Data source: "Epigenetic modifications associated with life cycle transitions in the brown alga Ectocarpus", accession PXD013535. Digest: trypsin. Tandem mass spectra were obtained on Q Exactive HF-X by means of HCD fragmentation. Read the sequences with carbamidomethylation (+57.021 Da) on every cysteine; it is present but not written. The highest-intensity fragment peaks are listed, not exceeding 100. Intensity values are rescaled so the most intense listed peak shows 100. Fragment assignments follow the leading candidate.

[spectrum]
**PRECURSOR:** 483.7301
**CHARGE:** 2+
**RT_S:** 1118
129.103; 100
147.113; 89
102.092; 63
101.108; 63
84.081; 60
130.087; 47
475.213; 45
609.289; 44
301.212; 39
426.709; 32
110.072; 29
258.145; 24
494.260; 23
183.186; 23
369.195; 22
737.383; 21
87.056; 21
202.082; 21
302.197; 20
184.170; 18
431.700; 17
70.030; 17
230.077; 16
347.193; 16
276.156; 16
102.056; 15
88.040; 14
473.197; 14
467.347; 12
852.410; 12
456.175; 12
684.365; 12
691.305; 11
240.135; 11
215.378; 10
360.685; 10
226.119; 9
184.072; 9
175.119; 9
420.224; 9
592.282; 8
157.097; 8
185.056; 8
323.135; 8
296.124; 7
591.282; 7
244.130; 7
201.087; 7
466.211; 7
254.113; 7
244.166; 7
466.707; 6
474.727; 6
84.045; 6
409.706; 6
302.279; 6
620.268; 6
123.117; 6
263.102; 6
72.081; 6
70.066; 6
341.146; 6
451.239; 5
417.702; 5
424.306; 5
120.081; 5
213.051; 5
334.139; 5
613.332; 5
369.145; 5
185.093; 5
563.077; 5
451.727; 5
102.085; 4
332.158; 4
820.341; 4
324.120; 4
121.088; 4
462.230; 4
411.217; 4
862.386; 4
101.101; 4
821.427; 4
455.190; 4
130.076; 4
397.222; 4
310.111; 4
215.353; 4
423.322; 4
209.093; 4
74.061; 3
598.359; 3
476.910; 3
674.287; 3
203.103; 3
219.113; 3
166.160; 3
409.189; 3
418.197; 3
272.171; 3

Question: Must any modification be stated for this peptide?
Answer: The answer is no.

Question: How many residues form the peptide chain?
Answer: Number of residues: 8.

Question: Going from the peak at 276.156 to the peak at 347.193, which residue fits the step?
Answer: Measured gap 71.037 versus residue mass 71.037: a match to alanine (A).

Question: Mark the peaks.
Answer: 147.113 is y1, 276.156 is y2, 347.193 is y3, 494.260 is y4, 609.289 is y5, 737.383 is y6, 369.195 is y6 2+, 852.410 is y7, 426.709 is y7 2+, 230.077 is b2, 473.197 is b4, 620.268 is b5, 691.305 is b6, 820.341 is b7, 129.103 is y1-H2O, 130.087 is y1-NH3, 258.145 is y2-H2O, 591.282 is y5-H2O, 360.685 is y6-NH3 2+, 417.702 is y7-H2O 2+, 418.197 is y7-NH3 2+, 213.051 is b2-NH3, 341.146 is b3-NH3, 455.190 is b4-H2O, 456.175 is b4-NH3, 87.056 is a1, 202.082 is a2, 474.727 is precursor-H2O 2+, 475.213 is precursor-NH3 2+, 201.087 is int AE, 219.113 is int FA, 244.130 is int DK, 263.102 is int DF, 334.139 is int DFA, 84.045 is immonium E-H2O, 84.081 is immonium K-NH3, 88.040 is immonium D, 101.108 is immonium K, 102.056 is immonium E, 120.081 is immonium F

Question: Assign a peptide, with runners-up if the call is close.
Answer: NDKDFAEK (0.99)

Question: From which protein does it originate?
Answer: Phosphoglycerate kinase (Esi_0151_0005, D8LFP9), residues 173 to 180.

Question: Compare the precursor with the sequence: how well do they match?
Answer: From the calculated m/z, 483.7300, an error of +0.2 ppm follows.

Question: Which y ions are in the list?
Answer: y1, y2, y3, y4, y5, y6 and y7.

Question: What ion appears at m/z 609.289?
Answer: m/z: 609.289 | Ion: y5 | Description: the last 5 residues (DFAEK), charge 1+